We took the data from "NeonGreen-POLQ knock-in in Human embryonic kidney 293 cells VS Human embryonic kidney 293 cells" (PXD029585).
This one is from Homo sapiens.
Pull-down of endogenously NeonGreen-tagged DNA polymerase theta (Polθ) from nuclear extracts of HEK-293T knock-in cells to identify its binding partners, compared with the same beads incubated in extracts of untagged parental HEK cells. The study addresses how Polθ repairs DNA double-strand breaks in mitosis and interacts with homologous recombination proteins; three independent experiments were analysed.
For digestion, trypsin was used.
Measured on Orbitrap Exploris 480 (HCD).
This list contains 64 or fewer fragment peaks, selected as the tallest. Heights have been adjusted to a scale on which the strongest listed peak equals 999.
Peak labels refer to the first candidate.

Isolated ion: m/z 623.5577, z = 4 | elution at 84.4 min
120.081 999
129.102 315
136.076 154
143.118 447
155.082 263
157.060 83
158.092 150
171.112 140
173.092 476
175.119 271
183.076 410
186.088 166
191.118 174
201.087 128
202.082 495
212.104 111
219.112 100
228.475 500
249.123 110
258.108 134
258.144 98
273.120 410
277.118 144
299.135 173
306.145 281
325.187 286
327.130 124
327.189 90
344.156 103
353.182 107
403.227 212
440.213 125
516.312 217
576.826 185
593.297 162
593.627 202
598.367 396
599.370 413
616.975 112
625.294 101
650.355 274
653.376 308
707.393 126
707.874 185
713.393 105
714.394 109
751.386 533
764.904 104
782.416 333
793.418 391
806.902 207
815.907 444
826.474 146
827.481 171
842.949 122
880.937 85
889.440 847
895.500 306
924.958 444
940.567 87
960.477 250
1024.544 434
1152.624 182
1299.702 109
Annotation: y_1+ +R = 175.12, y_3+ +VE = 403.23, y_4+ +L = 516.31, y_5+ +H = 653.38, y_5++ = 327.19, y_6+ +E = 782.42, y_7+ +I = 895.50, y_8+ +E = 1024.54, y_9++ +K = 576.83, y_10+ +F = 1299.70, y_10++ = 650.36, y_11++ +D = 707.87, y_12++ +S = 751.39, y_13++ +E = 815.91, y_14++ +F = 889.44, y_14+++ = 593.30, y_15++ +A = 924.96, y_15+++ = 616.98, y_16++ +A = 960.48, b_2+ +EA = 201.09, b_3+ +G = 258.11, y_1-NH3+ = 158.09, y_13-H2O++ = 806.90, b_2-H2O+ = 183.08, b_4-H2O+ = 353.18, b_5-H2O+ = 440.21, b_7-H2O+ = 625.29, a_2+ = 173.09, int(GL-CO) = 143.12, int(GL) = 171.11, int(NA) = 186.09, int(AF-CO) = 191.12, int(SN) = 202.08, int(AF) = 219.11, int(FE-CO) = 249.12, int(KE) = 258.14, int(SNA) = 273.12, int(FE) = 277.12, int(SNAA) = 344.16, immonium F = 120.08, y_14+++ isotope = 593.63
Potential peptides:
1. EAGLSNAAFESDFKEIEHLVER	99%
Modifications: none | Error: -0.4 ppm | Explained intensity: 70% | Bonds covered: 17 of 21 | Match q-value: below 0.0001 | Species: Homo sapiens | Residues whose order the peaks leave open: E1-A2, L4-N6, V20-E21